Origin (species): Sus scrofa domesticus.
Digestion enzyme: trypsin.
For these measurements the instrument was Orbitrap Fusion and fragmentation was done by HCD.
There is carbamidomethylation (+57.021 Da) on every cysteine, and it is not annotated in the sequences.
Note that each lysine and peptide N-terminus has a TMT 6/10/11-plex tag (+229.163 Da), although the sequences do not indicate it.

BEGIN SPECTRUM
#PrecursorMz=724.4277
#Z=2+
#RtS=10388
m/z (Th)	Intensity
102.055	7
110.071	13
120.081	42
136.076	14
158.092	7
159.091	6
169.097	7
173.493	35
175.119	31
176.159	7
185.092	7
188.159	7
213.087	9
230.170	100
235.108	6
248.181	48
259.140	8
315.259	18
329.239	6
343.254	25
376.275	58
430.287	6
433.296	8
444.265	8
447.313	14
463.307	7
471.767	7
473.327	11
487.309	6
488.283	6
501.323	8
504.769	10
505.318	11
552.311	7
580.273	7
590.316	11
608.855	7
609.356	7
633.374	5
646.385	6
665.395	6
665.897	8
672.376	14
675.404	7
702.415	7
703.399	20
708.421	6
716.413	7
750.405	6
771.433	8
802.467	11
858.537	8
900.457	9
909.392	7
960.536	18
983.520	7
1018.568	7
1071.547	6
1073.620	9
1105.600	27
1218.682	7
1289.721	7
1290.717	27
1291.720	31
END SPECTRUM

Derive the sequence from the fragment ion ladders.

The precursor at m/z 724.4277 with charge 2+ has a neutral mass of 1446.841 Da.

y ladder as read from the C-terminus, with water plus a proton (19.018) as the base:
y1 175.119: +156.101 = R
y? 646.385: +471.266 = an unassigned stretch
y? 858.537: +212.152 = a gap, perhaps L/I + V
y? 1018.568: +160.031 = C(+57.02)
y? 1105.600: +87.032 = S
MH+ minus the last y ion: 342.25 = L/I with the terminal +229.16

The b ions, taken from the N-terminus, build up from a proton (1.007):
b1 343.254: +342.247 = L/I with the terminal +229.16
b2 430.287: +87.033 = S
b3 590.316: +160.029 = C(+57.02)
b4 703.399: +113.083 = L/I
b5 802.467: +99.068 = V
b7 960.536: +158.069 = a gap, perhaps A + S, or G + T
b8 1073.620: +113.084 = L/I
Last b -> MH+ - H2O (whole peptide): 356.22 = an unassigned stretch

The complement of y 175.119 lies 200.12 from b 1073.620: a gap, perhaps L/I + S, or T + V

Partial sequence: LSCLV(158.069 Da)L(200.12 Da)R. L is written for L/I.

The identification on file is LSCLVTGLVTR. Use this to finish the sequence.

158.069 Da is TG, whose residues add up to 158.069.
200.12 Da is VT, whose residues add up to 200.116.
The whole peptide comes to 1446.843 Da, against 1446.841 measured.

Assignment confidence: almost certain, 99%
Peak identities:
158.09  y1-NH3
175.12  y1
230.17  tag ion
259.14  y2-NH3
315.26  a1
343.25  b1
430.29  b2
590.32  b3
646.39  y6
675.40  a4
703.40  b4
802.47  b5
858.54  y8
960.54  b7
1018.57  y9
1073.62  b8
1105.60  y10